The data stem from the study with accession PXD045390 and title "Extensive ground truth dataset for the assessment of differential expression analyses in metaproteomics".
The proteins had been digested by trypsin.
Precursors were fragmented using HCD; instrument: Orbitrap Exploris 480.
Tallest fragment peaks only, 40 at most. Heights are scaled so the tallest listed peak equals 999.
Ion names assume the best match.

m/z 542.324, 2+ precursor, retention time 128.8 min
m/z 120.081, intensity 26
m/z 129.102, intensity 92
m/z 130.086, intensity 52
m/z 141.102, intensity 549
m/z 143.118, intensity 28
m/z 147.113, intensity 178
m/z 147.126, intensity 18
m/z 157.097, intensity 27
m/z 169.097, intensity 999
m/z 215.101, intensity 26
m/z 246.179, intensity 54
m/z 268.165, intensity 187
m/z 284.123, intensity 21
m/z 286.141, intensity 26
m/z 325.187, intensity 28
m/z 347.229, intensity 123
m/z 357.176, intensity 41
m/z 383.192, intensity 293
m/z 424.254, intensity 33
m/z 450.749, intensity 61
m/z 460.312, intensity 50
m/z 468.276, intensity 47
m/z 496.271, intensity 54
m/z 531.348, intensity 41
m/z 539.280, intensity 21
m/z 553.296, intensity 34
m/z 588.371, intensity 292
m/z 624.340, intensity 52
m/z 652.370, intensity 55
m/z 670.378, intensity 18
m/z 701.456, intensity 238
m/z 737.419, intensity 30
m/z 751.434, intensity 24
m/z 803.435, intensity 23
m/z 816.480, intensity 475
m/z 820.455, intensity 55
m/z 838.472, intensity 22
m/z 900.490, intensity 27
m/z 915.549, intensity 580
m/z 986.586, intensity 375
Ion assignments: y1-H2O (129.10); y1-NH3 (130.09); a2 (141.10); y1 (147.11); b2 (169.10); int(VD) (215.10); y2 (246.18); b3 (268.17); int(AVD) (286.14); y3 (347.23); int(DIGA) (357.18); b4 (383.19); y4 (460.31); b5 (496.27); y5 (531.35); b6 (553.30); y6 (588.37); b7 (624.34); y7 (701.46); b8 (737.42); y8 (816.48); b9-H2O (820.46); b9 (838.47); y9 (915.55); y10 (986.59)
Proposed peptide: PAVDIGALTVK
Assignment confidence: 50%
Next best: PAVDLGALTVK (prob. 50%)
Observed mass: 1082.633 Da